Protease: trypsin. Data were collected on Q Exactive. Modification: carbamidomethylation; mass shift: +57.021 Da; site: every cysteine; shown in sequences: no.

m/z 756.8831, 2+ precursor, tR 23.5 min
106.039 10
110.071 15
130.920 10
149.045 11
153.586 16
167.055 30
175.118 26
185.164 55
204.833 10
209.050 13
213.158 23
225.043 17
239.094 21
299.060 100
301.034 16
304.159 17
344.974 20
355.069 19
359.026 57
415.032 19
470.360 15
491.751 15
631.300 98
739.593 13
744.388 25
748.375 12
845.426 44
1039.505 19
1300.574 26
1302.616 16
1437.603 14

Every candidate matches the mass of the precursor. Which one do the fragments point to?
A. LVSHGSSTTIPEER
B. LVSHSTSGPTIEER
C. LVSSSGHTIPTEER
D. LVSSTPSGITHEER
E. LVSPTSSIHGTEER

(C)
b and y ions matched to peaks: 5 for A, 4 for B, 8 for C, 3 for D and 3 for E.

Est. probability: 0.99
Fragment ions: y1 +R (175.12), y2 +E (304.16), y5 +PTE (631.30), y6 +I (744.39), y7 +T (845.43), y8++ +H (491.75), y9 +G (1039.51), b2 +LV (213.16), a2 (185.16), p-NH3++ (748.38), immonium H (110.07)